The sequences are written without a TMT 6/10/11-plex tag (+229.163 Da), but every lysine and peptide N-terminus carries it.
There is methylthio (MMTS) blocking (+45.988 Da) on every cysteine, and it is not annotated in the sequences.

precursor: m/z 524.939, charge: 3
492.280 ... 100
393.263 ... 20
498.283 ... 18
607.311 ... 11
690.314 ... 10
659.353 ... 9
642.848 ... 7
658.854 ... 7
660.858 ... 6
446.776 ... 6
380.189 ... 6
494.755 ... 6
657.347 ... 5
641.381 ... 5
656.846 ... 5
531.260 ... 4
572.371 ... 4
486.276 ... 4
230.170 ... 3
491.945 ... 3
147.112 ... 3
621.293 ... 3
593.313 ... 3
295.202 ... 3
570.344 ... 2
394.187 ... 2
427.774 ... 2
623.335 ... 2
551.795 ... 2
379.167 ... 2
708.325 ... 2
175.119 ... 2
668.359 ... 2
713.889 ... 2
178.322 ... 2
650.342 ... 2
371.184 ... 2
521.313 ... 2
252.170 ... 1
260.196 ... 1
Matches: {"CLES[Phospho]PVGKR": 0.98}
Modified residues: phosphorylation on S4 | Chemical formula: C58[13C]8H116N15[15N]2O20PS2 | Share of listed intensity explained: 53% | Cleavages seen: 5 of 8 | Protein: Casein kinase I isoform alpha (Csnk1a1, E9Q3W1) | Taxon: Mus musculus | Residues the ladder does not order: L2-E3, P5-V6, G7-K8
Ion assignments:
175.12: y1
295.20: y3(2+)
393.26: y5(2+)
379.17: b1
621.29: b3
572.37: y3-NH3
427.77: y6-H3PO4(2+)
690.31: b4-H3PO4
492.28: p-H3PO4(3+)
230.17: tag ion

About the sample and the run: In terms of species, the sample is from Mus musculus. Recorded for this sample: strain: C57BL/6J; material: quadriceps muscle; extract: TiO2 phosphopeptide enrichment (acetyl-lysine flow-through); sex: female; mixed groups: young, aged, aged + Corylin, pooled reference. Digestion: trypsin. Instrument = Orbitrap Fusion Lumos.